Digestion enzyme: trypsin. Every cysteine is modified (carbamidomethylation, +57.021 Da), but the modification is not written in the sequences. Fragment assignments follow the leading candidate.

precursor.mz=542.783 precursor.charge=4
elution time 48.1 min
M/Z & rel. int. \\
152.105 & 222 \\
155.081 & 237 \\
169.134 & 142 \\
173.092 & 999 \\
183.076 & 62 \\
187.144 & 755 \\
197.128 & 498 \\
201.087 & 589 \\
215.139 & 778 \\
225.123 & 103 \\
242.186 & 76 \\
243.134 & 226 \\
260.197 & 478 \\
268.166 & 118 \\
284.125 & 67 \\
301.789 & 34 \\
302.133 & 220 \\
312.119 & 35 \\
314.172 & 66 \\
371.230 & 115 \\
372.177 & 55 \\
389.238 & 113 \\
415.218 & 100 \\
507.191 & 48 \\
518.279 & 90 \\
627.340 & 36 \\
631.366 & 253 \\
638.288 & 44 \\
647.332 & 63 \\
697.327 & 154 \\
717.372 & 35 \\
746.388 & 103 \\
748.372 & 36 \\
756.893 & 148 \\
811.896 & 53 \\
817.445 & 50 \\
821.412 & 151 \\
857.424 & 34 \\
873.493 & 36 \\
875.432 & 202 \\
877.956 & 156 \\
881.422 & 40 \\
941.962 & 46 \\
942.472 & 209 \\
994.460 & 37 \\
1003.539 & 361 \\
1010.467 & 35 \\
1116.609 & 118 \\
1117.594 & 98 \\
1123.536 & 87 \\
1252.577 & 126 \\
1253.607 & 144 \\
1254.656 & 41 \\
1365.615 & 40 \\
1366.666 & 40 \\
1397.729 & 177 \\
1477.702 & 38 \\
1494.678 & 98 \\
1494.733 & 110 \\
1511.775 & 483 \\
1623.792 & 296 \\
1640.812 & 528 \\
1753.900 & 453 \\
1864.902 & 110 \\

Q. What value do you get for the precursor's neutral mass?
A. Using (m/z − 1.00728) × 4, the mass is 2167.103 Da.

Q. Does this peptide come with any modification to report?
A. The answer is no.

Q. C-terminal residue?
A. Lysine, written K.

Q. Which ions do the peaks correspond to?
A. int TA-18 at 155.081; int TA at 173.092; int AE-18 at 183.076; a2 at 187.144; b2-18 at 197.128; int AE at 201.087; b2 at 215.139; int EL-18 at 225.123; y2-18 at 242.186; int EL at 243.134; y2 at 260.197; b3-18 at 268.166; int TAE-18 at 284.125; int TAE at 302.133; int AEL at 314.172; y3-18 at 371.230; int ELE at 372.177; y3 at 389.238; b4 at 415.218; y4 at 518.279; y10^2+ at 627.340; y5 at 631.366; b12^2+ at 647.332; y6 at 746.388; y14-18^2+ at 811.896; y7-18 at 857.424; y7 at 875.432; b16-18^2+ at 881.422; y16^2+ at 941.962; y8 at 1003.539; y9 at 1116.609; y12 at 1397.729; y13-17 at 1494.733; y13 at 1511.775; y14-17 at 1623.792; y14 at 1640.812; y15 at 1753.900; y16-18 at 1864.902

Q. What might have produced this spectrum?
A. LTAELENGSHLKEDLEELK
Conf.: 0.99

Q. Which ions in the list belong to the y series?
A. y2, y3, y4, y5, y6, y7, y8, y9, y10, y12, y13, y14, y15 and y16.

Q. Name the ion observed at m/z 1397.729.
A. Identity of m/z 1397.729: y12 - the last 12 residues (GSHLKEDLEELK), charge 1+.

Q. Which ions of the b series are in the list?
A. b2, b4 and b12.